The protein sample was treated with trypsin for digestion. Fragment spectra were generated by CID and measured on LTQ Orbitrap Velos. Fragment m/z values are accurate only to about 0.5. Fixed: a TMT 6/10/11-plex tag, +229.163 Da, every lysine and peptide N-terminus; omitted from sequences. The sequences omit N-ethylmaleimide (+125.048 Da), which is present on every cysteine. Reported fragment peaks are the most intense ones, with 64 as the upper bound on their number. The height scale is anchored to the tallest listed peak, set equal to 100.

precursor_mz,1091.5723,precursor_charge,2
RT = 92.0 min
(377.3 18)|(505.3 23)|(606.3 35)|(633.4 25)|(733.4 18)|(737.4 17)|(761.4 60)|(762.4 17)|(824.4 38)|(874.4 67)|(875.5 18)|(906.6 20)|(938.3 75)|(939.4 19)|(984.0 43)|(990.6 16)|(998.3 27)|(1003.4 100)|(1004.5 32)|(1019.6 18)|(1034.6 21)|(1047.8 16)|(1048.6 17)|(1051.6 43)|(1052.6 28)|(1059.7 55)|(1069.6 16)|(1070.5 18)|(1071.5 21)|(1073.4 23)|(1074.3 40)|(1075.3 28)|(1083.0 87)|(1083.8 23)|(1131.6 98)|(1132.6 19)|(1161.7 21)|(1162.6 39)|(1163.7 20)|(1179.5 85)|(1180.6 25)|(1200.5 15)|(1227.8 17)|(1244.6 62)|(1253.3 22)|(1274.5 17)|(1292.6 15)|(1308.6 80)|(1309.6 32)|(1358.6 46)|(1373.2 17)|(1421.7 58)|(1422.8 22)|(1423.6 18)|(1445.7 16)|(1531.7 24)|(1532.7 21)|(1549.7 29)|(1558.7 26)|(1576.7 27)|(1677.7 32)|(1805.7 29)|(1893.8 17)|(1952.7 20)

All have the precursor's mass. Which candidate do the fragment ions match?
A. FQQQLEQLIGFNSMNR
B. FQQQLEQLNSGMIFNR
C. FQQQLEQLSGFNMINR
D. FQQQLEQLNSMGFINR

Best fit: D

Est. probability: 99%
Fragment assignments: 377.3: b1+; 505.3: b2+; 606.3: y5+; 633.4: b3+; 733.4: a4+; 737.4: y6+; 761.4: b4+; 762.4: b4+ isotope; 824.4: y7+; 874.4: b5+; 875.5: b5+ isotope; 938.3: y8+; 939.4: y8+ isotope; 1003.4: b6+; 1004.5: b6+ isotope; 1051.6: y9+; 1052.6: y9+ isotope; 1131.6: b7+; 1132.6: b7+ isotope; 1179.5: y10+; 1180.6: y10+ isotope; 1244.6: b8+; 1308.6: y11+; 1309.6: y11+ isotope; 1358.6: b9+; 1421.7: y12+; 1422.8: y12+ isotope; 1445.7: b10+; 1531.7: y13-H2O+; 1549.7: y13+; 1558.7: b11-H2O+; 1576.7: b11+; 1677.7: y14+; 1805.7: y15+; 1893.8: b14+